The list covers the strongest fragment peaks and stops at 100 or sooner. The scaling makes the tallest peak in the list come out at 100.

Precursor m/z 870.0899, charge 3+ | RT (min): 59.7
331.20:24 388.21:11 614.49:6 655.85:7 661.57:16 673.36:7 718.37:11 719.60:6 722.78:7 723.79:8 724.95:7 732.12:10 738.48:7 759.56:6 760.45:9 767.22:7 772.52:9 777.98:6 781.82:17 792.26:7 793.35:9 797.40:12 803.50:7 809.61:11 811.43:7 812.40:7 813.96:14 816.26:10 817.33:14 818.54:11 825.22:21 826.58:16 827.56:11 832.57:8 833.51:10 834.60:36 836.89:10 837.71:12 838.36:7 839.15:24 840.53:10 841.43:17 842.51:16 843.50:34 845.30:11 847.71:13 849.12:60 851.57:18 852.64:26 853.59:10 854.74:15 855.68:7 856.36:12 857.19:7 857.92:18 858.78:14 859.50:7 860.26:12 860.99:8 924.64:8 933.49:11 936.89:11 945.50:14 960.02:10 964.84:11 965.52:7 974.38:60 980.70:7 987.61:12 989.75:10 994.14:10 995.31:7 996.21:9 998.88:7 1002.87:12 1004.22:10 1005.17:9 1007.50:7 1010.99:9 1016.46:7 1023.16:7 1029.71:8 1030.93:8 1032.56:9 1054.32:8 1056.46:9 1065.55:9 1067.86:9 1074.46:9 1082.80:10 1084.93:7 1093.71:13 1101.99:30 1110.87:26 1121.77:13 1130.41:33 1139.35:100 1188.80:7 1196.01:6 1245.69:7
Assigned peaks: {"y3": 331.20, "y7": 760.45, "y9": 987.61, "y14++": 738.48, "b8": 1032.56, "b14++": 811.43, "b17++": 974.38, "b18++": 1002.87, "b20++": 1139.35, "b20-H2O++ or y10-NH3": 1130.41}
Proposed sequence: TVC[+57.0215]IEK[+58.0055]NETLGGTC[+57.0215]LNVGC[+57.0215]IPSK
P(correct): 35%
Competing matches: n/a
Precursor neutral mass: 2607.248 Da

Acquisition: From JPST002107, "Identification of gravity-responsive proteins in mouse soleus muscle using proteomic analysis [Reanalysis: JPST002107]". Biological source: Mus musculus. Proteins were digested with trypsin. MS2 spectra: CID, acquired on LTQ Orbitrap Elite. MS2 resolution: low (0.5 m/z tolerance).